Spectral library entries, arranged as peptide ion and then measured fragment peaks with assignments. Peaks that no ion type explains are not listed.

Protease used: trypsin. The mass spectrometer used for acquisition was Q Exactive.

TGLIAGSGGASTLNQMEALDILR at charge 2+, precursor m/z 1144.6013
<pre>
159.076 <16> = b2
175.119 <27> = y1
185.128 <4> = IA internal
254.150 <6> = b3-H2O
272.160 <100> = b3
284.197 <6> = GLI internal
288.204 <22> = y2
329.181 <6> = TLN internal
355.234 <5> = GLIA internal
357.249 <19> = a4
385.244 <18> = b4
401.287 <65> = y3
428.286 <13> = a5
438.271 <10> = b5-H2O
456.281 <12> = b5
495.293 <8> = b6-H2O
516.313 <35> = y4
629.397 <23> = y5
639.342 <7> = b8-H2O
696.370 <8> = b9-H2O
700.435 <46> = y6
767.406 <9> = b10-H2O
785.415 <9> = b10
829.478 <33> = y7
960.518 <36> = y8
1071.542 <6> = y9-NH3
1088.582 <21> = y9
1185.593 <7> = y10-NH3
1202.620 <59> = y10
1315.702 <28> = y11
1416.754 <39> = y12
1503.783 <66> = y13
1574.814 <18> = y14
1614.812 <3> = y15-NH3
1631.847 <34> = y15
1688.867 <58> = y16
1775.895 <29> = y17
1814.910 <10> = y18-H2O
1815.898 <13> = y18-NH3
1832.917 <82> = y18
1885.951 <6> = y19-H2O
1886.943 <13> = y19-NH3
1903.964 <60> = y19
</pre>
Chance of being right: 99%

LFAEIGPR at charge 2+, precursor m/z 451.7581
<pre>
70.066 <11> = P immonium
86.097 <100> = L/I immonium
120.081 <71> = F immonium
173.091 <3> = AE-CO internal
175.119 <6> = y1
191.118 <5> = FA-CO internal
201.087 <2> = AE internal
219.113 <4> = FA internal
233.165 <54> = a2
255.145 <6> = y2-NH3
261.159 <17> = b2
272.172 <2> = y2
312.166 <9> = y3-NH3
329.192 <15> = y3
332.195 <2> = b3
348.156 <2> = FAE internal
442.278 <20> = y4
571.318 <12> = y5
642.355 <14> = y6
</pre>
Chance of being right: 99%

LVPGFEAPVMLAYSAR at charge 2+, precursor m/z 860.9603
<pre>
120.081 <13> = F immonium
127.087 <2> = PG-CO internal
136.076 <5> = Y immonium
155.081 <21> = PG internal
169.134 <2> = VP-CO internal
173.093 <1> = EA-CO internal
175.119 <6> = y1
177.103 <5> = GF-CO internal
185.165 <9> = a2
197.129 <5> = VP internal
201.087 <2> = EA internal
205.098 <6> = GF internal
213.159 <4> = b2
235.106 <1> = AY internal
277.118 <6> = FE internal
302.150 <22> = PGF internal
316.161 <1> = y3-NH3
328.168 <2> = PVM internal
333.187 <2> = y3
348.155 <7> = FEA internal
405.176 <2> = GFEA internal
431.192 <22> = PGFE internal
496.253 <6> = y4
502.229 <22> = PGFEA internal
504.276 <1> = y9++
567.292 <7> = y5
680.369 <7> = y6
754.880 <9> = y14++
811.411 <10> = y7
910.474 <4> = y8
1007.534 <100> = y9
1078.571 <31> = y10
1207.616 <17> = y11
1354.680 <8> = y12
1411.705 <8> = y13
1508.754 <11> = y14
</pre>
Chance of being right: 99%

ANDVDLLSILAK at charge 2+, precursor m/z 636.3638
<pre>
129.102 <22> = y1-H2O
130.086 <7> = y1-NH3
147.112 <16> = y1
158.092 <11> = a2
169.061 <34> = b2-NH3
186.087 <64> = b2
201.123 <9> = y2-NH3
283.103 <3> = b3-H2O
284.088 <21> = b3-NH3
301.114 <100> = b3
330.130 <10> = DVD internal
342.201 <9> = DLL internal
372.187 <9> = a4
383.154 <4> = b4-NH3
400.180 <3> = b4
498.182 <3> = b5-NH3
531.351 <25> = y5
644.432 <17> = y6
757.517 <14> = y7
872.542 <52> = y8
971.609 <13> = y9
1086.638 <11> = y10
</pre>
Chance of being right: 99%